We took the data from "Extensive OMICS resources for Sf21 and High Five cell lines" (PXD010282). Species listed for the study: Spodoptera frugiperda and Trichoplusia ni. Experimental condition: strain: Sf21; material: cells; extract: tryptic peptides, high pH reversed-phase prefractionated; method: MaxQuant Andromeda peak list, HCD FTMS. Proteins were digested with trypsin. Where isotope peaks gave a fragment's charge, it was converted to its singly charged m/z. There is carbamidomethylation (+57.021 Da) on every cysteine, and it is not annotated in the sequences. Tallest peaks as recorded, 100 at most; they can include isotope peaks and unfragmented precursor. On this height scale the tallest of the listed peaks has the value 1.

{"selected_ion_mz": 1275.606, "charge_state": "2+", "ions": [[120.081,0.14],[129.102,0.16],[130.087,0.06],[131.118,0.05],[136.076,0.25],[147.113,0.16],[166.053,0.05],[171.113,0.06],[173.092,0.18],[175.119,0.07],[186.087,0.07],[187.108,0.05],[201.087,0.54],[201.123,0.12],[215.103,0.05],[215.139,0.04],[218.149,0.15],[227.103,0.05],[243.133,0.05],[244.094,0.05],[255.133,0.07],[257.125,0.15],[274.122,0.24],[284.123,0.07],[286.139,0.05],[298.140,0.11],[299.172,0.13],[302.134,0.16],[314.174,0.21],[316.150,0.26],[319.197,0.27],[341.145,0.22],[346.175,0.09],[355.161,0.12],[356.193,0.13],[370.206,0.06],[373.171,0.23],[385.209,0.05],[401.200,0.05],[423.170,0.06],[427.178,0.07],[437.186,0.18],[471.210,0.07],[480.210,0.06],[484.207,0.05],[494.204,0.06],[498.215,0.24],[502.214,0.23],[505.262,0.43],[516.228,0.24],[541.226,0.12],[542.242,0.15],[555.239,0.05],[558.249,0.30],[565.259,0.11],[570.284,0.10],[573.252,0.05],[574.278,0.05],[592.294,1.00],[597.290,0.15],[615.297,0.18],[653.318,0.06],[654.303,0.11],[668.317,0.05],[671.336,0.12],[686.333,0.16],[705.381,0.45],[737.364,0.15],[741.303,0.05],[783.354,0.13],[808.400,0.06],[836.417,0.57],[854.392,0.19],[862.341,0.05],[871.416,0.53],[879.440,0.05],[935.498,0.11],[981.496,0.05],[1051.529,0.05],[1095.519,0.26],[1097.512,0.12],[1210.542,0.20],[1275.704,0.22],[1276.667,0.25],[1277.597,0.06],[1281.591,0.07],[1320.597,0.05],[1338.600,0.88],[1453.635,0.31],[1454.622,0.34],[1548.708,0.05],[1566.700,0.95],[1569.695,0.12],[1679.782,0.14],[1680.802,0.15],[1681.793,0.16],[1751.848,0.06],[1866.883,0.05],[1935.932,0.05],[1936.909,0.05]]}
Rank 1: AEISDVANAILDGADCVMLSGETAK (almost certain, 99%)
Modified residues: only the fixed ones | Molecular formula: C105H176N28O41S2 | Intensity explained: 67% | Backbone bonds with an ion: 21 of 24 | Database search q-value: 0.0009 | Precursor neutral mass: 2549.197 Da | Order not fixed by the main ion series: A1-E2, N8-A9, G21-E22
Ion assignments: 147.113 = y1 +K, 218.149 = y2 +A, 319.197 = y3 +T, 505.262 = y5 +GE, 592.294 = y6 +S, 705.381 = y7 +L, 836.417 = y8 +M, 935.498 = y9 +V, 1095.519 = y10 +C, 1210.542 = y11 +D, 1281.591 = y12 +A, 1338.600 = y13 +G, 1453.635 = y14 +D, 1566.700 = y15 +L, 1679.782 = y16 +I, 1935.932 = y19 +ANA, 201.087 = b2 +AE, 314.174 = b3 +I, 401.200 = b4 +S, 516.228 = b5 +D, 615.297 = b6 +V, 686.333 = b7 +A, 871.416 = b9 +NA, 129.102 = y1-H2O, 130.087 = y1-NH3, 201.123 = y2-NH3, 574.278 = y6-H2O, 1320.597 = y13-H2O, 1548.708 = y15-H2O, 498.215 = b5-H2O, 597.290 = b6-H2O, 668.317 = b7-H2O, 783.354 = b8-NH3, 854.392 = b9-NH3, 173.092 = a2, 171.113 = int VA, 186.087 = int AN, 187.108 = int DV-CO, 215.103 = int DV, 215.139 = int EI-CO, 243.133 = int EI, 244.094 = int DGA, 257.125 = int ANA, 284.123 = int SDV-H2O, 286.139 = int DVA, 298.140 = int ISD-H2O, 299.172 = int NAI, 302.134 = int SDV, 316.150 = int ISD, 356.193 = int VANA, 370.206 = int ANAI, 373.171 = int SDVA